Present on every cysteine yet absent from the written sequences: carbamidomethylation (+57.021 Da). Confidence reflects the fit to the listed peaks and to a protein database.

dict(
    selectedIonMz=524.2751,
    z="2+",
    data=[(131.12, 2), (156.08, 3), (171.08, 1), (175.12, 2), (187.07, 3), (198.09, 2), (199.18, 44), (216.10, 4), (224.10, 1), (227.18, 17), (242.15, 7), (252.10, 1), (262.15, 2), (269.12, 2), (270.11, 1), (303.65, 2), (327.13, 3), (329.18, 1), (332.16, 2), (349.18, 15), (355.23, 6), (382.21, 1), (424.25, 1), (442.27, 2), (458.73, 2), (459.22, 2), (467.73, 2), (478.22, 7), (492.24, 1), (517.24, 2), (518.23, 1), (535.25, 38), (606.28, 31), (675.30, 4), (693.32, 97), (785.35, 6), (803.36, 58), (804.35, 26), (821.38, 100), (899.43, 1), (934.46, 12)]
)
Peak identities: 175.12 [y1], 187.07 [int(GE)], 198.09 [int(QS-H2O)], 199.18 [a2], 216.10 [int(QS)], 227.18 [b2], 242.15 [int(LQ)], 262.15 [y2], 303.65 [y6++], 329.18 [int(LQS)], 332.16 [y3-NH3], 349.18 [y3], 355.23 [b3], 424.25 [b4-H2O], 442.27 [b4], 458.73 [y9-H2O++], 459.22 [y9-NH3++], 467.73 [y9++], 478.22 [y4], 517.24 [y5-H2O], 535.25 [y5], 606.28 [y6], 675.30 [y7-H2O], 693.32 [y7], 803.36 [y8-H2O], 804.35 [y8-NH3], 821.38 [y8], 934.46 [y9]
Possible identities:
1) LLQSAGESSR: high
Mods: none
Calculated monoisotopic mass: 1046.5356 Da
Error: +0.0 ppm
Explained intensity: 95%
Cleavages seen: 9 of 9
Precursor neutral mass: 1046.536 Da

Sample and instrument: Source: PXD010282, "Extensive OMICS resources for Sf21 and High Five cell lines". Species listed for the study: Spodoptera frugiperda and Trichoplusia ni. Experimental condition: strain: High Five; material: cells; extract: tryptic peptides, high pH reversed-phase prefractionated; method: MaxQuant Andromeda peak list, HCD FTMS. The digest was prepared with trypsin. Processing: isotope clusters collapsed and converted to charge 1; other peaks left as measured.